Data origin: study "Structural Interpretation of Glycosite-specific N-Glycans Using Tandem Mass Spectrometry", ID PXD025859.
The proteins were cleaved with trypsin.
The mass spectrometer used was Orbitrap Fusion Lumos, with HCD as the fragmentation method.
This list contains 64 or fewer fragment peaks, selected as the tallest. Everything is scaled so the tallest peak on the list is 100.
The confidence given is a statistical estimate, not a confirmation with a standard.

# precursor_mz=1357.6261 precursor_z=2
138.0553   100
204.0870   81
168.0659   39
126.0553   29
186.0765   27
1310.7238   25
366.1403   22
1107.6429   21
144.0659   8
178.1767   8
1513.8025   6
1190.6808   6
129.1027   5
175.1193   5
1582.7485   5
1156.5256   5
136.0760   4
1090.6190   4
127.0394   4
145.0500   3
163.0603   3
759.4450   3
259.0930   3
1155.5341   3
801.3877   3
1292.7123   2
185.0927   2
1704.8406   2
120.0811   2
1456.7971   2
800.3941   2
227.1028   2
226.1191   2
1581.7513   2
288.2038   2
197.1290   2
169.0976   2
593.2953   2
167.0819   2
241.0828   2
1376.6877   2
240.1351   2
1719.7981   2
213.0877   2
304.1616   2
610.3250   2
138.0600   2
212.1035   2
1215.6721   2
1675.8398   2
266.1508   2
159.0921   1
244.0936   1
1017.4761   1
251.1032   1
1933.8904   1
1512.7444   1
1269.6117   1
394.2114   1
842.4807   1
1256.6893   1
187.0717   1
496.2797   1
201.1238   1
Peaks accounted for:
y4	496.28
y5	610.33
b7	759.45
y1-H2O	129.10
y5-NH3	593.30
b8-H2O	842.48
ox HexNAc fragment	138.06
ox HexNAc fragment	144.07
ox HexNAc-2H2O	168.07
ox HexNAc-H2O	186.08
ox HexNAc	204.09
ox HexHexNAc	366.14
Y0	1107.64
Y1	1310.72
Y1+Fuc	1456.80
Y2	1513.80
Y3	1675.84
imm F	120.08
Best hit: VLTLAN[Glycan:HexNAc4Hex4Fuc1]FTTK
Match confidence: 90%
Mods: an N-glycan of composition HexNAc4Hex4Fuc1 on N6
Calculated monoisotopic mass: 2713.2203 Da
Bond coverage: 3 of 9
Protein match: Thy-1 membrane glycoprotein (Thy1, P01831)
Protein positions: 89-98
Organism: Mus musculus
Measured neutral mass: 2713.238 Da